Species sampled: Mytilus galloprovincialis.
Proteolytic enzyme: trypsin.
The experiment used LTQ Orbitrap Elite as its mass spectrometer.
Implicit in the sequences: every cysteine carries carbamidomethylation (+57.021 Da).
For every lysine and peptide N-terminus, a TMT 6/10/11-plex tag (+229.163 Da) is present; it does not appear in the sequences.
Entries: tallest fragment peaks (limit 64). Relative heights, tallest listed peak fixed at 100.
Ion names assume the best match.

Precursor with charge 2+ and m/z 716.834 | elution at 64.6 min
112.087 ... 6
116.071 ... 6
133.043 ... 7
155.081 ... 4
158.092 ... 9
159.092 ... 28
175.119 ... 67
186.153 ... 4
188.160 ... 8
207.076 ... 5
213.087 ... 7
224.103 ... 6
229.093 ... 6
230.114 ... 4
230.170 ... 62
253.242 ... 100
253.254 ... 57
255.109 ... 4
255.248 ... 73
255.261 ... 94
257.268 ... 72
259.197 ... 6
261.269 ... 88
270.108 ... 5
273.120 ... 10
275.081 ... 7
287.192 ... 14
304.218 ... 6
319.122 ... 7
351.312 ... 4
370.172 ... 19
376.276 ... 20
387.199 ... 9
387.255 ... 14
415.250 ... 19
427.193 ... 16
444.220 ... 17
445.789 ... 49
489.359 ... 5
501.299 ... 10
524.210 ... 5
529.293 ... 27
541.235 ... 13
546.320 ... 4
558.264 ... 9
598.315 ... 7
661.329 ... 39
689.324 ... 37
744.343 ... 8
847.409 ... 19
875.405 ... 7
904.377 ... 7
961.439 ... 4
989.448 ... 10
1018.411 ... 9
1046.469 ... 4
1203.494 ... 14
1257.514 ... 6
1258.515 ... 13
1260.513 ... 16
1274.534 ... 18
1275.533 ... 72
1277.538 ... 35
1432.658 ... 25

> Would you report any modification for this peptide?
No, nothing to report.

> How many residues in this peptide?
10 residues long.

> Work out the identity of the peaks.
175.119 y1
230.170 cleaved tag
661.329 a4
689.324 b4
159.092 imm W
529.293 b3
1432.658 p
370.172 y3-NH3
847.409 a5
415.250 b2
444.220 y4
427.193 y4-NH3
287.192 b1
387.255 a2
541.235 y5-NH3
989.448 b6
273.120 y2-NH3
501.299 a3
158.092 y1-NH3
558.264 y5
387.199 y3
1018.411 y8
744.343 y6
875.405 b5
904.377 y7
133.043 imm C(cam)
259.197 a1
112.087 imm R-NH3
270.108 int. GPD
1046.469 b7

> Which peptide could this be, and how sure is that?
GQNCWNGPDR
Conf.: confident, 99%

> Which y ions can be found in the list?
y1, y3, y4, y5, y6, y7 and y8.

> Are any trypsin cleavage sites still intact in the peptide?
None present.

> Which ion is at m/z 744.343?
That peak, m/z 744.343, is y6: the last 6 residues (WNGPDR), charge 1+.